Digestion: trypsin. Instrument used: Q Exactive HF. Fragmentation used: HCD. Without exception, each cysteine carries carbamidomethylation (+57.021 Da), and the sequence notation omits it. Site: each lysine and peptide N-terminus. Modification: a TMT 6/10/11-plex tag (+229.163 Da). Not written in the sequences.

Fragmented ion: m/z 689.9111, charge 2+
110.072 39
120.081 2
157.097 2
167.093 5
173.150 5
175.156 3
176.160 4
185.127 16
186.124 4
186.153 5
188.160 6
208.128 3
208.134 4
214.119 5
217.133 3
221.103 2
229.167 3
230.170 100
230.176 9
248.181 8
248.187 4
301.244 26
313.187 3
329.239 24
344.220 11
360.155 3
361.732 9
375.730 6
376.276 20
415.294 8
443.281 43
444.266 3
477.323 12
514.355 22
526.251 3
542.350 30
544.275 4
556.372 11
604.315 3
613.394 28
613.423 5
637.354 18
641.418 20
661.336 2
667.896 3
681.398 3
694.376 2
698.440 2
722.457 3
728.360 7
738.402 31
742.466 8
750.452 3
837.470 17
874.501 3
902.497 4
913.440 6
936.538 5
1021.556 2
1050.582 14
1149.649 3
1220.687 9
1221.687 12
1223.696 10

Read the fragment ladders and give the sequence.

The precursor appears at m/z 689.9111 with charge 2+; its neutral mass is 1377.808 Da.

y series read C-terminus first; origin at water plus a proton (19.018):
y1 376.276: +357.258 = K(+229.16)
y2 477.323: +101.047 = T
y3 637.354: +160.031 = C(+57.02)
y4 738.402: +101.048 = T
y5 837.470: +99.068 = V
y6 936.538: +99.068 = V
y7 1050.582: +114.044 = N
Going from the last y ion to the whole peptide (MH+): 328.23 = V with the terminal +229.16

b ions: N-terminus first, starting mass one proton (1.007):
b1 329.239: +328.232 = V with the terminal +229.16
b2 443.281: +114.042 = N
b3 542.350: +99.069 = V
b4 641.418: +99.068 = V
b5 742.466: +101.048 = T
b6 902.497: +160.031 = C(+57.02)
MH+ - H2O - last b ion: 458.31 = a gap consistent with K(+229.16) + T

The spectrum is assigned to VNVVTCTK, calculated mass 1377.806 Da.

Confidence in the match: 99%
Marked peaks: internal-NV-CO (186.124), internal-NV (214.119), intact tag (230.170), a1 (301.244), internal-NVV (313.187), b1 (329.239), y1 (376.276), b2 (443.281), y2 (477.323), a3 (514.355), b3 (542.350), a4 (613.423), y3 (637.354), b4 (641.418), p-NH3^2 (681.398), y4 (738.402), b5 (742.466), y5 (837.470), a6 (874.501), b6 (902.497), y6 (936.538), y7 (1050.582)